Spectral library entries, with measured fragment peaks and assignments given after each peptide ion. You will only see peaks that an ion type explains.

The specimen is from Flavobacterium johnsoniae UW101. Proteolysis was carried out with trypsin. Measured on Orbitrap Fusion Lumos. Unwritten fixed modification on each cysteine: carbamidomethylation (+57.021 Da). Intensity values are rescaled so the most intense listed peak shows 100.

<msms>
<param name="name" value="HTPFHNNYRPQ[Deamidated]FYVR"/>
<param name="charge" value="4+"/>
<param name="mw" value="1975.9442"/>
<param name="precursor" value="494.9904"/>
<masses>158.092 171.112 175.118 181.096 199.107 211.118 221.102 227.102 229.092 239.113 252.108 257.160 274.186 285.133 301.645 310.650 318.154 328.164 346.175 358.665 367.672 405.709 415.686 437.250 455.238 483.232 483.759 490.488 490.738 490.988 498.910 499.245 547.932 548.263 565.291 580.283 580.617 584.316 602.281 613.799 613.966 614.300 622.311 670.819 679.332 713.358 739.349 747.861 810.409 812.882 821.394 869.919 949.484 1112.543 1340.621</masses>
<heights>3 3 21 7 4 7 3 2 3 40 4 4 4 6 4 7 4 3 3 5 3 4 2 6 6 27 4 14 29 18 16 18 5 7 13 12 14 17 6 6 6 10 33 16 100 4 11 45 38 5 30 2 4 4 2</heights>
<label>"y1-NH3" "internal TP-CO" "y1" "internal TP-H2O" "internal TP" "a2" "b2-H2O" "internal PQ[Deamidated]" "internal NN" "b2" "internal HN" "y2-NH3" "y2" "internal FH" "b5-H2O^2" "b5^2" "b3-H2O" "internal TPF-H2O" "internal TPF" "b6-H2O^2" "b6^2" "y6^2" "b7-H2O^2" "y3" "a4" "b4" "y7^2" "p-H2O^4" "p-NH3^4" "p-NH3^4+i" "y11^3" "y11^3+i" "y12^3" "y12^3+i" "y8^2" "y13^3" "y13^3+i" "y4" "b5-H2O" "y9-NH3^2" "y14^3" "y14^3+i" "y9^2" "y10-NH3^2" "y10^2" "y5" "y11-NH3^2" "y11^2" "y6" "y12-NH3^2" "y12^2" "y13^2" "y7-NH3" "y8-NH3" "y10-NH3"</label>
</msms>
Certainty: 99%

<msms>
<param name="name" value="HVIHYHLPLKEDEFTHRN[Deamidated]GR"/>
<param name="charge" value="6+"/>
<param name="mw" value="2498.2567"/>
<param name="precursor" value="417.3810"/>
<masses>158.092 175.118 183.148 209.138 211.143 215.113 223.154 227.065 232.139 237.133 244.141 245.076 251.149 252.136 263.136 273.133 294.167 301.128 312.154 320.666 332.207 347.165 350.217 371.190 394.202 409.192 414.211 444.723 450.743 459.280 463.887 487.276 494.931 499.271 500.239 501.581 509.244 510.240 533.932 534.266 537.943 551.270 555.810 557.755 566.757 583.302 622.272 622.343 622.774 631.278 650.339 686.322 686.815 695.326 751.868 787.395 900.481</masses>
<heights>5 19 25 22 10 7 10 5 100 27 5 4 13 5 5 12 6 14 6 24 18 20 17 46 68 9 14 27 29 6 10 21 4 4 22 5 22 19 6 10 4 8 8 4 14 7 7 16 9 36 33 8 6 21 13 13 14</heights>
<label>"y1-NH3" "y1" "internal LP-CO" "a2" "internal LP" "y2-NH3" "internal IH-CO" "internal ED-H2O" "y2" "b2" "b4^2" "internal ED" "internal IH" "y4^2" "b6^3" "internal HY-CO" "internal HR" "internal HY" "y5-NH3^2" "y5^2" "b3-H2O" "y3" "b3" "y6^2" "b6^2" "internal HRN[Deamidated]" "internal IHY" "y7^2" "b7^2" "a4" "y11^3" "b4" "b12^3" "b8^2" "y8-H2O^2" "y12^3" "y8^2" "internal THRN[Deamidated]" "y13^3" "y13^3+i" "b13^3" "internal IHYH" "b9^2" "y9-H2O^2" "y9^2" "internal PLKED" "y10-H2O^2" "a5" "y10-H2O^2+i" "y10^2" "b5" "y11-H2O^2" "y11-NH3^2" "y11^2" "y12^2" "b6" "b7"</label>
</msms>
Certainty: 99%